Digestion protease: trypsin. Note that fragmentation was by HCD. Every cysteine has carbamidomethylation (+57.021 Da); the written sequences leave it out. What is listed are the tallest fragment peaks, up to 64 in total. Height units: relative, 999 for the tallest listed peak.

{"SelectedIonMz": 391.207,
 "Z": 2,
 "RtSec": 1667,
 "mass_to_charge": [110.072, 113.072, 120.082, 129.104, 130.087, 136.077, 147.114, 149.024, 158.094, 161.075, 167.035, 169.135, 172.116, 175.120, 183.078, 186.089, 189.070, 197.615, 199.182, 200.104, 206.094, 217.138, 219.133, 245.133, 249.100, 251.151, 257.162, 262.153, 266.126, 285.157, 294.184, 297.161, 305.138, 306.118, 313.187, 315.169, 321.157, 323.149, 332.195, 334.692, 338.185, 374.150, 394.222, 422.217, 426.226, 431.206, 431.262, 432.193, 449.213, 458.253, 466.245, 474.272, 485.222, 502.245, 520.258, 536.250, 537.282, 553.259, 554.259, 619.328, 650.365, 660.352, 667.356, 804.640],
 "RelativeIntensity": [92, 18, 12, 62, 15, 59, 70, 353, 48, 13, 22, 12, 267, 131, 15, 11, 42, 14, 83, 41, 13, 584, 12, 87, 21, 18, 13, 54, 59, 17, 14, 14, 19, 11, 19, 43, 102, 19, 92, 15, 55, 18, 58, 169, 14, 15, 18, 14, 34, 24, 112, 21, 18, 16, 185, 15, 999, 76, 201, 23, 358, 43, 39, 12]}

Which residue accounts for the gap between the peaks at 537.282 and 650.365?
The step is 113.083; leucine or isoleucine (L/I) has residue mass 113.084 and matches it.

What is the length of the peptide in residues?
Length: 6 residues.

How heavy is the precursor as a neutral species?
780.399 Da, from (m/z − 1.00728) × 2.

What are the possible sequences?
MLAQYR, 99%

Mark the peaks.
136.077: imm Y
158.094: y1-NH3
175.120: y1
200.104: int AQ
217.138: a2
245.133: b2
313.187: int LAQ
321.157: y2-NH3
338.185: y2
449.213: y3-NH3
466.245: y3
520.258: y4-NH3
537.282: y4
650.365: y5

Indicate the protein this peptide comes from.
ATP-dependent 6-phosphofructokinase, liver type (PFKL, P17858), residues 750 to 755.

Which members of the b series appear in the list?
b2.

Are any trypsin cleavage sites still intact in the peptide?
Missed sites: 0.

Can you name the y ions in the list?
y1, y2, y3, y4 and y5.